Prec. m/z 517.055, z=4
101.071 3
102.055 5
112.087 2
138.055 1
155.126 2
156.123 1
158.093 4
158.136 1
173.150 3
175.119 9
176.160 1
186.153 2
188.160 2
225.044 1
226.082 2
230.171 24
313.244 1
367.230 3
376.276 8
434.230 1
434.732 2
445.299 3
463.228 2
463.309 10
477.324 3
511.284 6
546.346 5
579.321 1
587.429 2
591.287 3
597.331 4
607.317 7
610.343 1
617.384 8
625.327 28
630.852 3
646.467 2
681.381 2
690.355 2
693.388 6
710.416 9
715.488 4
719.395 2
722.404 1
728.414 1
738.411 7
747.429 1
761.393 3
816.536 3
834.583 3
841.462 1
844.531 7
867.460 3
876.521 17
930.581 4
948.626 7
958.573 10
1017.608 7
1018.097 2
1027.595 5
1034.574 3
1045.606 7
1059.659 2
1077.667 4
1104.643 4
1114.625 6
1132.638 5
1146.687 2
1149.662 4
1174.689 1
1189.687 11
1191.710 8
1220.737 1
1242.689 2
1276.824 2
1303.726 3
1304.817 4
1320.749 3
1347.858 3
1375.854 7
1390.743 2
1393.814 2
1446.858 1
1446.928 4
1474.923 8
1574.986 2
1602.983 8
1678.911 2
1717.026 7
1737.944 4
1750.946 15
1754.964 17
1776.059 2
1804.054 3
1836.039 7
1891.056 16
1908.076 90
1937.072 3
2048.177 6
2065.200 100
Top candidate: [+229.1629]-SK[+229.1629]SDAK[+229.1629]AVQNSSR
Confidence: 99%
Chemical formula: C78[13C]12H156N23[15N]3O28; Calculated monoisotopic mass: 2064.1896 Da; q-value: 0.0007; From protein: Protein LYRIC (MTDH, Q86UE4); Residues: 169-181; Organism: Homo sapiens; Neutral mass: 2064.191 Da; Residues the ladder does not order: S1-D4, A5-K6
Identified fragments:
* 2065.200 = precursor
* 230.171 = whole tag
* 876.521 = b4
* 1189.687 = y9
* 175.119 = y1
* 1602.983 = b9
* 1474.923 = b8
* 1717.026 = b10
* 1375.854 = b7
* 1446.928 = a8
* 1304.817 = b6
* 158.093 = y1-17
* 1347.858 = a7
* 761.393 = y7
* 101.071 = Imm-Q
* 1804.054 = b11
* 591.287 = y5
* 1574.986 = a9
* 690.355 = y6
* 463.228 = y4
* 646.467 = a2
* 1276.824 = a6
* 112.087 = Imm-R-17
* 1776.059 = a11

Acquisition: Sample source (organism): Homo sapiens. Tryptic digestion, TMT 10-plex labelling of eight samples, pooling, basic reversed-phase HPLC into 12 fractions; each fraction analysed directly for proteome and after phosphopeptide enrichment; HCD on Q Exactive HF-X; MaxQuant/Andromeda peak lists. Conditions of this sample: strain: iPSC line with NKX2-1 GFP and SFTPC tdTomato reporters; material: iPSC-derived alveolar epithelial type 2 cells; genotype: doxycycline-inducible KRAS G12D in AAVS1; extract: whole proteome; tmt mix: doxycycline vs vehicle. The sample was digested using trypsin. The experiment used Q Exactive HF-X as its mass spectrometer. Peaks come from MaxQuant's processed lists, in which most multiply charged fragments are given as 1+.